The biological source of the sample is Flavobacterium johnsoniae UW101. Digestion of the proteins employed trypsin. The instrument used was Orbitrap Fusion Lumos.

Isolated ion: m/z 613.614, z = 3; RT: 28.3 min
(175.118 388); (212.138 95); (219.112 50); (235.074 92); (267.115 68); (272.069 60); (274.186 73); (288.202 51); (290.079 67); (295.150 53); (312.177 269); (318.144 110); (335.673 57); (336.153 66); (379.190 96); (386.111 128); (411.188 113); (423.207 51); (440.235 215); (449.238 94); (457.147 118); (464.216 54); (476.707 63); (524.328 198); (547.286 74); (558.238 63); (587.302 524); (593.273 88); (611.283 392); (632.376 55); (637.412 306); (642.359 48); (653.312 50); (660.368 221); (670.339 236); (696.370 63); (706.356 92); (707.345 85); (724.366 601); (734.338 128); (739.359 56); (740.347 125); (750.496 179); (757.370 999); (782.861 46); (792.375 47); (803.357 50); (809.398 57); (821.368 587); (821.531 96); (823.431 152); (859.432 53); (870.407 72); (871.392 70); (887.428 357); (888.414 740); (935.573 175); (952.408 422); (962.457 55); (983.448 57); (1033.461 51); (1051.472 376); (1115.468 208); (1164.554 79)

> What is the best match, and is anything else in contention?
KM(ox)STFLYMSM(ox)FQHR
Estimated confidence: 0.99

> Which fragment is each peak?
757.37 -> y6-CH4SO, 888.41 -> y7-CH4SO, 724.37 -> b6, 821.37 -> y6, 587.30 -> y4, 952.41 -> y7, 611.28 -> b5, 175.12 -> y1, 1051.47 -> y8-CH4SO, 887.43 -> b7, 312.18 -> y2, 670.34 -> y5-CH4SO, 660.37 -> b6-CH4SO, 440.24 -> y3, 1115.47 -> y8, 823.43 -> b7-CH4SO, 734.34 -> y5, 411.19 -> y6²⁺, 318.14 -> internal-STF-H2O, 379.19 -> y6-CH4SO²⁺, 212.14 -> b2-CH4SO, 449.24 -> internal-STFL, 706.36 -> b6-H2O, 235.07 -> internal-M(ox)S, 593.27 -> b5-H2O, 707.35 -> b6-NH3, 1164.55 -> y9-CH4SO, 547.29 -> b5-CH4SO, 870.41 -> b7-NH3, 336.15 -> internal-STF, 476.71 -> y7²⁺, 696.37 -> a6, 558.24 -> y8²⁺, 464.22 -> b4, 295.15 -> y2-NH3, 859.43 -> a7, 423.21 -> y3-NH3, 803.36 -> y6-H2O
Probably mixed in: EC(cam)NAIIHVLR, 2+, precursor 612.83. Ions: 288.20 -> y2, 290.08 -> b2, 524.33 -> y4, 637.41 -> y5, 750.50 -> y6, 821.53 -> y7, 935.57 -> y8